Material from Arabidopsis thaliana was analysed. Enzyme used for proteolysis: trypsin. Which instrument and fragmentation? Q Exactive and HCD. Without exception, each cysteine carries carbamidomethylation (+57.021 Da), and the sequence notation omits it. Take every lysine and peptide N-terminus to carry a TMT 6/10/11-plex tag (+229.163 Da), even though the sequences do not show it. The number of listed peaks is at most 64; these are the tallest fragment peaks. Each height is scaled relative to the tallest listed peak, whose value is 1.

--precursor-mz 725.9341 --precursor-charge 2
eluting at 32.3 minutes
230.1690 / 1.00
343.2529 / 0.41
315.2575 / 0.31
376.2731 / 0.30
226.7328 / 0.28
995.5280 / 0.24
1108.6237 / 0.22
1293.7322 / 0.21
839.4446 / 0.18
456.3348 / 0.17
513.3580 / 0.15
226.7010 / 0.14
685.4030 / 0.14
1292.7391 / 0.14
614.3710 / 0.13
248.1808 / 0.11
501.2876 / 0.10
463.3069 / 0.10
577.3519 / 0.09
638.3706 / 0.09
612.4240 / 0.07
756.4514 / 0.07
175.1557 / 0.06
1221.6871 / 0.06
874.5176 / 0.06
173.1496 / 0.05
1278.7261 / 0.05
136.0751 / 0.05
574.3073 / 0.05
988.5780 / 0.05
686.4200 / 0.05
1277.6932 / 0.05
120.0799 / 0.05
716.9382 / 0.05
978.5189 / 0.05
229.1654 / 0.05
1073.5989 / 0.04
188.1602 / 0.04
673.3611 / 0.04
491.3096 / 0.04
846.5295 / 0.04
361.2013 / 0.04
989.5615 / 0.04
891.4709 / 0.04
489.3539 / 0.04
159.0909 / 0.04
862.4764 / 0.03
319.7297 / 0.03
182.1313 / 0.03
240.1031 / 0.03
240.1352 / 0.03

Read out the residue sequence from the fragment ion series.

The neutral mass is 1449.854 Da for the 2+ precursor at m/z 725.9341.

From a start of water plus a proton (19.018), the y ions read from the C-terminal end:
y1 376.2731: +357.2553 = K(+229.16)
y2 463.3069: +87.0338 = S
y3 577.3519: +114.0450 = N
y5 839.4446: +262.0927 = maybe D + F, or M + M; order not shown
y(n) 995.5280: +156.0834 = maybe R, or G + V; order not shown
y(n) 1108.6237: +113.0957 = L/I
Last y ion to whole peptide (MH+): 342.24 = L/I with the terminal +229.16

b series, N-terminal end first, starting from the mass of a proton (1.007):
b1 343.2529: +342.2456 = L/I with the terminal +229.16
b2 456.3348: +113.0819 = L/I
b3 513.3580: +57.0232 = G
b4 612.4240: +99.0660 = V
b6 874.5176: +262.0936 = maybe D + F, or M + M; order not shown
b7 988.5780: +114.0604 = N
Last b ion to whole peptide (MH+, less water): 444.27 = maybe K(+229.16) + S; order not shown

These steps get as far as LLGV[gap 262.0936]NSK, leaving the gaps open. I and L are not distinguished.

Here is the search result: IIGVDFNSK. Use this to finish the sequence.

- DF: calculated 262.095, observed 262.0936
Its calculated mass is 1449.860 Da, and the precursor gives 1449.854.

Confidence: almost certain
Peak assignments:
- 120.0799: imm F
- 230.1690: cleaved tag
- 315.2575: a1+
- 343.2529: b1+
- 376.2731: y1+
- 456.3348: b2+
- 463.3069: y2+
- 513.3580: b3+
- 577.3519: y3+
- 612.4240: b4+
- 716.9382: parent-H2O++
- 839.4446: y5+
- 846.5295: a6+
- 874.5176: b6+
- 978.5189: y7-NH3+
- 988.5780: b7+
- 995.5280: y7+
- 1108.6237: y8+